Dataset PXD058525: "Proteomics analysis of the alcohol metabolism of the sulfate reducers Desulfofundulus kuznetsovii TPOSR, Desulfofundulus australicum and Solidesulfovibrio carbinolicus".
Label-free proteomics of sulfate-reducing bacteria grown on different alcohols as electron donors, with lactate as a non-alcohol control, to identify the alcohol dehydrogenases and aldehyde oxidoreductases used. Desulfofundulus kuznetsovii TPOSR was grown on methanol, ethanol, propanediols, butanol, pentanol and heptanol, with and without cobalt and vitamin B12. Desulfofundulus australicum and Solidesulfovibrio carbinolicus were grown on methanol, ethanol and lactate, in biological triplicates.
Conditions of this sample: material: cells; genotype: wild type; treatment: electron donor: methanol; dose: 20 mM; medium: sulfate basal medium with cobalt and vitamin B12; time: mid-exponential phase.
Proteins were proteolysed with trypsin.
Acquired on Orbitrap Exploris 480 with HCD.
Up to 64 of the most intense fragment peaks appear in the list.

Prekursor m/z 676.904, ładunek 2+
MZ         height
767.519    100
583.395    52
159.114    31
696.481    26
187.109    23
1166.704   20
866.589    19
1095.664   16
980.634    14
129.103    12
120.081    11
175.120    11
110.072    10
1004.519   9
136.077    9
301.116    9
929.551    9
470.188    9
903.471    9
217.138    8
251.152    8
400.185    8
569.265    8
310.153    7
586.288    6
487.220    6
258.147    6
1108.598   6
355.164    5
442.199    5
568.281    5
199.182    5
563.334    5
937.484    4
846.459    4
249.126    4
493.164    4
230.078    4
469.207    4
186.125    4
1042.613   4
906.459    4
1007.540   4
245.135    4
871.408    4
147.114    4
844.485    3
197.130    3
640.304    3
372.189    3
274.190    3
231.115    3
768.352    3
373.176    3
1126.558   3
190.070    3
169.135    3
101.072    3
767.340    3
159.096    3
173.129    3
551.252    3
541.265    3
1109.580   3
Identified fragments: 175.12 y_1 | 274.19 y_2 | 583.40 y_5 | 696.48 y_6 | 767.52 y_7 | 866.59 y_8 | 980.63 y_9 | 1095.66 y_10 | 1166.70 y_11 | 187.11 b_2 | 258.15 b_3 | 373.18 b_4 | 487.22 b_5 | 586.29 b_6 | 355.16 b_4-H2O | 469.21 b_5-H2O | 470.19 b_5-NH3 | 568.28 b_6-H2O | 569.27 b_6-NH3 | 640.30 b_7-NH3 | 159.11 a_2 | 230.08 internal-DN | 301.12 internal-ADN | 400.19 internal-VADN
Top hit: SVADNVALPLVVR (high)
Bonds covered: 9 of 12 | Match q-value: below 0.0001 | Source protein: Cell division ATP-binding protein FtsE (C3Y92_00315, A0A4P6HH22) | Protein positions: 94-106
Probably mixed in: FTVTGPADFGALR, 2+, precursor 676.36. Ions: 249.13 b_2 | 563.33 y_5 | 846.46 y_8 | 903.47 y_9 | 1004.52 y_10